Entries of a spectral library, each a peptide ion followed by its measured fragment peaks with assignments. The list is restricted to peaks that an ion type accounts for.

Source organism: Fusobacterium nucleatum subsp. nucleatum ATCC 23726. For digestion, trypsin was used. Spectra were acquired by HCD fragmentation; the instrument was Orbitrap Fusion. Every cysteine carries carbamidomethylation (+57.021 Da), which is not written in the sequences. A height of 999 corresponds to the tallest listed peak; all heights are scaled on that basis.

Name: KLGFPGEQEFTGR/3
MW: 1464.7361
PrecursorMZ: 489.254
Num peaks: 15
158.092 183 y_1-NH3
175.119 430 y_1
232.141 352 y_2
284.125 324 internal PGE
333.189 598 y_3
412.184 145 internal PGEQ
418.282 197 a_4
446.277 554 b_4
480.257 999 y_4
591.288 196 y_5-H2O
600.352 306 b_6
609.300 680 y_5
720.333 365 y_6-NH3
729.395 159 b_7
737.359 231 y_6
Confidence in the match: 99%

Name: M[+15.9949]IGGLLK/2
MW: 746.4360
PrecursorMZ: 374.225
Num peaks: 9
84.081 284 immonium K-NH3
86.097 999 immonium L/I
129.103 668 y_1-H2O
130.087 632 y_1-NH3
147.113 977 y_1
228.135 191 internal IGG
233.132 164 a_2
244.166 554 y_5 2+
260.198 368 y_2
Confidence in the match: 95%

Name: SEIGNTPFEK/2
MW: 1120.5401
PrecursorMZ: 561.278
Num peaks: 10
120.081 224 immonium F
129.102 999 y_1-H2O
130.086 565 y_1-NH3
147.113 907 y_1
189.087 829 a_2
217.082 834 b_2
258.145 349 y_2-H2O
276.156 246 y_2
520.277 698 y_4
792.391 592 y_7
Confidence in the match: 99%

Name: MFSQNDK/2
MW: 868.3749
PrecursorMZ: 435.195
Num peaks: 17
101.071 98 immonium Q
104.053 692 immonium M
120.081 551 immonium F
129.102 999 y_1-H2O
130.086 422 y_1-NH3
147.113 519 y_1
216.098 223 internal SQ
235.108 290 internal FS
244.130 229 y_2-H2O
251.122 577 a_2
262.140 517 y_2
359.157 209 y_3-NH3
376.184 320 y_3
445.169 81 internal SQND
487.217 118 y_4-NH3
591.276 400 y_5
738.343 205 y_6
Confidence in the match: 99%